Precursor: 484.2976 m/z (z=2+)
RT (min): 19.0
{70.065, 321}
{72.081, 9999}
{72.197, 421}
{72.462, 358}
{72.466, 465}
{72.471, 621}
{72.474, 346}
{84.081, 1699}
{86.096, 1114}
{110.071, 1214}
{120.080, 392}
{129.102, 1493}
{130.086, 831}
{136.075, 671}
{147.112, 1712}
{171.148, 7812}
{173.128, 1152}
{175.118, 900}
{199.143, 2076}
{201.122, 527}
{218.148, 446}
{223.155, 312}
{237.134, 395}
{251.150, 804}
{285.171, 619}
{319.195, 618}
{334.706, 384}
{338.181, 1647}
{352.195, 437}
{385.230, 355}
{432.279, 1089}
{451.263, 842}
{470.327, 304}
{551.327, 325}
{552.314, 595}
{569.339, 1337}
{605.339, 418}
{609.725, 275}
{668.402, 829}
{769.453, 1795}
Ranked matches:
* VVTVHLTAK (99%)
PTMs: none; Calculated monoisotopic mass: 966.5862 Da; Mass error: -5.7 ppm; Explained intensity: 86%; Cleavages seen: 7 of 8; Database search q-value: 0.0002; Protein: Transcriptional regulator, MarR family (NITMOv2_3818, A0A0K2GGW6); Protein positions: 99-107; Taxon: Nitrospira moscoviensis; Order not shown by the fragments: none
Peak assignments: 72.081 V immonium; 84.081 K-NH3 immonium; 86.096 L/I immonium; 110.071 H immonium; 129.102 y1-H2O; 130.086 y1-NH3; 147.112 y1; 171.148 a2; 199.143 b2; 201.122 y2-NH3; 218.148 y2; 223.155 int. HL-CO; 237.134 int. VH; 251.150 int. HL; 285.171 y5++; 319.195 y3; 334.706 y6++; 338.181 int. TVH; 352.195 int. HLT; 385.230 y7++; 432.279 y4; 451.263 int. TVHL; 551.327 y5-H2O; 552.314 y5-NH3; 569.339 y5; 668.402 y6; 769.453 y7

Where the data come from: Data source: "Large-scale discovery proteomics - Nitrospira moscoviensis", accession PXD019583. The sample analysed here came from Nitrospira moscoviensis. Sample details: run type: fraction series; strain: M-1; genome: NZ_CP011801.1; material: cells; medium: NOB mineral salts medium with nitrite; setting: membrane bioreactor, steady state; extract: soluble protein fraction, high pH reversed-phase fractionated; fraction: high pH fraction 5. Digestion protease: trypsin. MS/MS acquired on Q Exactive.